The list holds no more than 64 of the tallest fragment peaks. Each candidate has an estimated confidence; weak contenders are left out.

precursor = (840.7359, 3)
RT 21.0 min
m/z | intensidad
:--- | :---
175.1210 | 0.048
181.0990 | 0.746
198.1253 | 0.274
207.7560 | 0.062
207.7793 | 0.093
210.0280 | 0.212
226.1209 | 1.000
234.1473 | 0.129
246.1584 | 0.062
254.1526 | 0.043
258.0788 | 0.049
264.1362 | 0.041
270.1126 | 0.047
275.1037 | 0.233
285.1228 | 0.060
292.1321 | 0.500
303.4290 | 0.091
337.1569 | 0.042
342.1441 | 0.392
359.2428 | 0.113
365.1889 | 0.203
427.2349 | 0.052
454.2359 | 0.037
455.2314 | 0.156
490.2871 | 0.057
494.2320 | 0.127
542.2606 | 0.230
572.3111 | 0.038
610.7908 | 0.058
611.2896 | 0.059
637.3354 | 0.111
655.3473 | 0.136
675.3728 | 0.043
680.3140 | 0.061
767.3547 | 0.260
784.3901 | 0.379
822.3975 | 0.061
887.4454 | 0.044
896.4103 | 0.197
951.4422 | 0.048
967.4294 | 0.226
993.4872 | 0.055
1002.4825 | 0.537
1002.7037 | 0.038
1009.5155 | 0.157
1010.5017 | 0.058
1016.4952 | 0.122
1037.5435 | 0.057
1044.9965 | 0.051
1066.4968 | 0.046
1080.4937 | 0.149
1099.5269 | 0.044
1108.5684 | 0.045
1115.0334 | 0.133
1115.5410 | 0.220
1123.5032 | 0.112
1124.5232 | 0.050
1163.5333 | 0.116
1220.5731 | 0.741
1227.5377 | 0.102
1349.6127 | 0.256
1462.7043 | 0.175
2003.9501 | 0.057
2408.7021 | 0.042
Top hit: YQPQPDGSGKIEPGVAESWEMSK (prob. 0.90)
Modifications: none; Theoretical neutral mass: 2519.1639 Da; Precursor mass error: +8.7 ppm; Matched intensity: 41%; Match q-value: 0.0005; Precursor neutral mass: 2519.186 Da; Stretches of unproven order: Y1-Q2, P3-Q4, P5-K10, P13-G14, A16-S18, S22-K23
Matched peaks:
1220.57,y11+
1002.48,y19++
292.13,b2+
1349.61,y12+
275.10,b2-NH3+
542.26,internal-PDGSGK
967.43,y8+
1115.54,y21++ 13C
365.19,y3+
1462.70,y13+
1115.03,y21++
234.15,y2+
494.23,y4+
680.31,y5+
611.29,y11++ 13C
610.79,y11++
2003.95,y19+
270.11,internal-PDG
1066.50,y9+
254.15,internal-PGV
264.14,a2+
454.24,internal-PGVAE

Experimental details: Proteolytic enzyme: trypsin. Precursors were fragmented using HCD; instrument: Q Exactive HF.